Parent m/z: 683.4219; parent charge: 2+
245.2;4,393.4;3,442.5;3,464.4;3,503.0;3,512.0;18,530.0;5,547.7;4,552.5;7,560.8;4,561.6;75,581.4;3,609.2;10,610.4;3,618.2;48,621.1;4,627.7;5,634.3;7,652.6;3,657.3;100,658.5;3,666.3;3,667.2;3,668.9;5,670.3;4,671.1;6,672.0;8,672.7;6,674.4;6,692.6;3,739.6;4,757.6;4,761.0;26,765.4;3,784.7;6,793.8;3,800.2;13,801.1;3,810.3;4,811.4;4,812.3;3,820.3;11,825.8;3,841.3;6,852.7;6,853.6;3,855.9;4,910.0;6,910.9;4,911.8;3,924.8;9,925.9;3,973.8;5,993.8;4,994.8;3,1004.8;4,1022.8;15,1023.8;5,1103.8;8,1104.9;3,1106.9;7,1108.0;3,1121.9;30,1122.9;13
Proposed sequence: EALKPAELGLVLL - near certain
Theoretical neutral mass: 1364.8279 Da; Precursor mass error: +1.0 ppm; Explained intensity: 44%; Bond coverage: 6 of 12; Order taken from the database: E1-K4, P5-E7, G9-L10
Assigned peaks:
b4	442.5
b10 2+	512.0
b11 2+	561.6
b12-H2O 2+	609.2
b12 2+	618.2
y6	627.7
b7	739.6
b8	852.7
b8 isotope	853.6
y9	924.8
y9 isotope	925.9
b10-H2O	1004.8
b10	1022.8
b10 isotope	1023.8
b11-H2O	1103.8
b11	1121.9
b11 isotope	1122.9

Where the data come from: This one is from Selaginella moellendorffii. Digestion enzyme: trypsin. Instrument of acquisition: Orbitrap Fusion Lumos. Expect fragment mass errors of up to 0.5 m/z.